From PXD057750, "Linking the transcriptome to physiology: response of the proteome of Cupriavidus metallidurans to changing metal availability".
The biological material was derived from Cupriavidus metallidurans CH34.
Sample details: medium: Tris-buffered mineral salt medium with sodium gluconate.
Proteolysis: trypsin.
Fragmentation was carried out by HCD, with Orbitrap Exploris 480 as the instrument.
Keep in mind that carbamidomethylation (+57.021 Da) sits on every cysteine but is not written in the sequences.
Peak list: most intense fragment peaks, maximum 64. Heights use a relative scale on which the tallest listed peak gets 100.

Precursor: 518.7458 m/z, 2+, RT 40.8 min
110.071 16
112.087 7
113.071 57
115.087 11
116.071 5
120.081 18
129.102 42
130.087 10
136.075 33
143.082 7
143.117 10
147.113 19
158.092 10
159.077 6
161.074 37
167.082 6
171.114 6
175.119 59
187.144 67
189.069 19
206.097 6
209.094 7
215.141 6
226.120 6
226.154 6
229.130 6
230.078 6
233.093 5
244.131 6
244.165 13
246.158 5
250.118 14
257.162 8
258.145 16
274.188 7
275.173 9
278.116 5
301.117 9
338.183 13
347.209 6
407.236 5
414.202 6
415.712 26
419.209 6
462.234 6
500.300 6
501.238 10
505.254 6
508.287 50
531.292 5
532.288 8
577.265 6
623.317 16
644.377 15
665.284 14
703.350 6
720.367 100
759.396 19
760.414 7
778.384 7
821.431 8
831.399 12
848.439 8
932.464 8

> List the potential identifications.
GMQPDGLYR
Reliability: firm

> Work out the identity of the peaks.
175.119 y1; 338.183 y2; 508.287 y4; 623.317 y5; 720.367 y6; 189.069 b2; 158.092 y1-NH3; 703.350 y6-NH3; 831.399 y7-NH3; 415.712 y7-H2O++; 161.074 a2; 143.117 internal GL-CO; 171.114 internal GL; 226.120 internal QP; 112.087 imm(R-NH3); 136.075 imm(Y)

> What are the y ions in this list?
y1, y2, y4, y5 and y6.

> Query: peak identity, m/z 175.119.
The ion at m/z 175.119 is y1, corresponding to the last residue (R), charge 1+.

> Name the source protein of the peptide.
DNA gyrase subunit A (gyrA, Q1LQH7), residues 448 to 456.